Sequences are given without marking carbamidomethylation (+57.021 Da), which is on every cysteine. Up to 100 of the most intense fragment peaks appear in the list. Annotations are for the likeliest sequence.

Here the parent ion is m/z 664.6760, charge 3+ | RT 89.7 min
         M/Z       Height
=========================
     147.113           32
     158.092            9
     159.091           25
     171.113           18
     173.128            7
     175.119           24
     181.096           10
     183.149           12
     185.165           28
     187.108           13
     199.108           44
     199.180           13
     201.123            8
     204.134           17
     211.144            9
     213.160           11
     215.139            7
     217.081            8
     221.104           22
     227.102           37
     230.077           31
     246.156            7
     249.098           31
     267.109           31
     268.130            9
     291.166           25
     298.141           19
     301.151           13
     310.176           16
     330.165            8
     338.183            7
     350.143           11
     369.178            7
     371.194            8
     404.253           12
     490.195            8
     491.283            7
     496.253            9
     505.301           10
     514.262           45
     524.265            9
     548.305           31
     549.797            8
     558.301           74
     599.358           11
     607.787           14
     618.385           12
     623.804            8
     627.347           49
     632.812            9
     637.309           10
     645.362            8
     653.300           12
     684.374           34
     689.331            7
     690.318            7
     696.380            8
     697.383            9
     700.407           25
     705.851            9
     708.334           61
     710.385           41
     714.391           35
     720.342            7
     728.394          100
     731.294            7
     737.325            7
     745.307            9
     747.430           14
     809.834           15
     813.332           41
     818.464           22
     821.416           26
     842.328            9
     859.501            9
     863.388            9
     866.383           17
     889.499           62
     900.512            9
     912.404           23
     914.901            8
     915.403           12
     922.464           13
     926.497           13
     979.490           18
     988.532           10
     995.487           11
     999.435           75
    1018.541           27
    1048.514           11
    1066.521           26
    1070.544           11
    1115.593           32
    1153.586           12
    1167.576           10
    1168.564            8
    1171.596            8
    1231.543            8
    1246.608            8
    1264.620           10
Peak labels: {"147.113": "y1 +K", "204.134": "y2 +G", "291.166": "y3 +S", "404.253": "y4 +L", "491.283": "y5 +S", "548.305": "y6 +G", "708.334": "y7 +C", "821.416": "y8 +L", "922.464": "y9 +T", "979.490": "y10 +G", "1066.521": "y11 +S", "1167.576": "y12 +T", "1264.620": "y13 +P", "632.812": "y13^2", "514.262": "b4", "627.347": "b5 +L", "728.394": "b6 +T", "926.497": "b8 +PT", "1070.544": "b10 +SG", "1171.596": "b11 +T", "187.108": "y2-NH3", "690.318": "y7-H2O", "1048.514": "y11-H2O", "1246.608": "y13-H2O", "623.804": "y13-H2O^2", "496.253": "b4-H2O", "710.385": "b6-H2O", "1153.586": "b11-H2O"}
Proposed sequence: RDLELTPTSGTLCGSLSGK (99%)
Elemental formula: C82H142N24O31S; Error: +3.4 ppm; Bond coverage: 15 of 18; Source protein: MAGUK p55 subfamily member 2 (Mpp2, Q9WV34); Position in protein: 298-316; Taxon: Mus musculus; Observed mass: 1991.006 Da; Residues the ladder does not order: R1-E4

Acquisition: organism=Mus musculus. Recorded for this sample: genotype: wild type. Protease used: trypsin. Spectra from Q Exactive Plus, fragmentation method HCD.